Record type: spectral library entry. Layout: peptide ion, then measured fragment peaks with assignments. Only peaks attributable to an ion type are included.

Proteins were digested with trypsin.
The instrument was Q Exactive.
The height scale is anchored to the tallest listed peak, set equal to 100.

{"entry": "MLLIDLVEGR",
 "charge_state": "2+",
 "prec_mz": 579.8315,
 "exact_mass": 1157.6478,
 "ions": [[84.045, 3, "imm(E-H2O)"], [86.097, 58, "imm(L/I)"], [102.055, 3, "imm(E)"], [104.053, 26, "imm(M)"], [112.087, 2, "imm(R-NH3)"], [158.093, 2, "y1-NH3+"], [175.119, 10, "y1+"], [199.181, 21, "int(LL-CO)"], [201.124, 2, "int(ID-CO)"], [217.137, 100, "a2+"], [227.176, 10, "int(LL)"], [229.119, 4, "int(ID)"], [232.141, 15, "y2+"], [245.132, 85, "b2+"], [342.202, 8, "int(LID)"], [344.154, 2, "y3-NH3+"], [358.217, 29, "b3+"], [361.184, 9, "y3+"], [455.286, 2, "int(LLID)"], [457.233, 2, "int(DLVE)"], [460.252, 12, "y4+"], [573.338, 33, "y5+"], [688.365, 69, "y6+"], [801.449, 66, "y7+"], [914.533, 67, "y8+"], [1027.617, 9, "y9+"]]}
Confidence in the match: very strong

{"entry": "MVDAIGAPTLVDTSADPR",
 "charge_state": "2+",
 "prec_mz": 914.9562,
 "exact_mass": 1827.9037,
 "ions": [[171.114, 3, "int(IG)"], [175.120, 15, "y1+"], [203.122, 9, "a2+"], [231.116, 3, "b2+"], [255.146, 2, "y2-NH3+"], [272.173, 100, "y2+"], [286.143, 4, "int(VDA)"], [300.158, 11, "int(DAI)"], [346.146, 18, "b3+"], [389.186, 5, "a4+"], [417.182, 21, "b4+"], [646.320, 5, "y6+"], [761.352, 3, "y7+"], [1171.603, 58, "y11+"], [1242.635, 9, "y12+"], [1299.664, 46, "y13+"], [1412.738, 4, "y14+"]]}
Confidence in the match: very strong

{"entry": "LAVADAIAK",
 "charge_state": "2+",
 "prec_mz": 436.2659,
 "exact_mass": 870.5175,
 "ions": [[72.082, 27, "imm(V)"], [84.082, 12, "imm(K-NH3)"], [86.097, 100, "imm(L/I)"], [129.103, 13, "y1-H2O+"], [130.087, 5, "y1-NH3+"], [143.118, 6, "int(AV-CO)"], [147.114, 12, "y1+"], [157.134, 38, "a2+"], [171.114, 5, "int(AV)"], [185.129, 32, "b2+"], [201.124, 31, "y2-NH3+"], [218.151, 10, "y2+"], [258.110, 4, "int(ADA)"], [286.142, 3, "int(VAD)"], [300.157, 3, "int(DAI)"], [331.236, 6, "y3+"], [357.178, 7, "int(AVAD)"], [371.195, 4, "int(ADAI)"], [402.273, 6, "y4+"], [470.260, 4, "b5+"], [517.301, 6, "y5+"], [541.299, 2, "b6+"], [588.338, 18, "y6+"], [687.406, 20, "y7+"], [758.444, 11, "y8+"]]}
Confidence in the match: very strong